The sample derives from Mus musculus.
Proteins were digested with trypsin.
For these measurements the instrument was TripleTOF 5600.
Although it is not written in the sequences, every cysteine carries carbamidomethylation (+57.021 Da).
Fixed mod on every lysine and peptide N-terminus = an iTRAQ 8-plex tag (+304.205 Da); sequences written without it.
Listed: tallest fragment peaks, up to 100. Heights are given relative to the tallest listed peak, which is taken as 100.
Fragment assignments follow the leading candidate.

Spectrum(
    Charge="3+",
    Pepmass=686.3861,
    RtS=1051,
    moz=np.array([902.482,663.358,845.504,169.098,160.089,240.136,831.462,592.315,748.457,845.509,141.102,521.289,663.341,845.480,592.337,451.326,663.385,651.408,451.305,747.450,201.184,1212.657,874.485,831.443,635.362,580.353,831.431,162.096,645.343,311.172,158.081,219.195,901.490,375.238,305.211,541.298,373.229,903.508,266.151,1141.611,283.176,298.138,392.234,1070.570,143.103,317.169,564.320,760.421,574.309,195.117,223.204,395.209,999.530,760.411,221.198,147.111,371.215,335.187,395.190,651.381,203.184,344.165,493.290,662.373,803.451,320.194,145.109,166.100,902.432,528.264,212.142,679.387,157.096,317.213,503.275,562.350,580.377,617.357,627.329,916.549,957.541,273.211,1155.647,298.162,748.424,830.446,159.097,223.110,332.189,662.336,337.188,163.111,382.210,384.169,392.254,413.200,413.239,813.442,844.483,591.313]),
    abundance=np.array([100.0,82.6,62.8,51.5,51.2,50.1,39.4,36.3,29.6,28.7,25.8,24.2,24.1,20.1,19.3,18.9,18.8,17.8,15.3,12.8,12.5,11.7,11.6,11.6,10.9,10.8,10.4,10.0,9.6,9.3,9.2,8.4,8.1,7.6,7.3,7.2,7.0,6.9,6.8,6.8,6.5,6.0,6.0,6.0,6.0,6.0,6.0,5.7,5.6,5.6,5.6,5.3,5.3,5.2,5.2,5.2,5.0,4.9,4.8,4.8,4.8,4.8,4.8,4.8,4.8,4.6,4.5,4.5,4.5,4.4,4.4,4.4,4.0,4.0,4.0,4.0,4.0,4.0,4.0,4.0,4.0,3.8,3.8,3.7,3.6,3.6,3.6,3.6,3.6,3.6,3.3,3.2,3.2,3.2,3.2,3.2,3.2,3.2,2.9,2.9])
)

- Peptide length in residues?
  The peptide has 16 residues.

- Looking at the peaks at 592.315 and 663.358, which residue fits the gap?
  The interval measures 71.043 and matches alanine (A), residue mass 71.037.

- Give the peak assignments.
  y1 451.326 | y2 580.353 | y3 651.408 | y4 748.457 | y5 845.504 | y6 916.549 | y9 1155.647 | b2 521.289 | b3 592.315 | b4 663.358 | b5 760.411 | b6 831.443 | b7 902.482 | b8 999.530 | b9 1070.570 | b10 1141.611 | b11 1212.657 | y2-18 562.350 | y14-17(2+) 760.421 | b2-18 503.275 | b3-18 574.309 | b4-18 645.343 | b6-18 813.442 | a2 493.290 | a3 564.320 | a4 635.362 | a6 803.451 | a7 874.485 | internal-AP-28 141.102 | internal-AP 169.098 | internal-PAE 298.138 | internal-AAPA 311.172 | internal-PAAP 337.188 | internal-PPAE 395.190 | whole tag 305.211

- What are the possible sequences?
  SEAAPAAPAAAPPAEK [confident]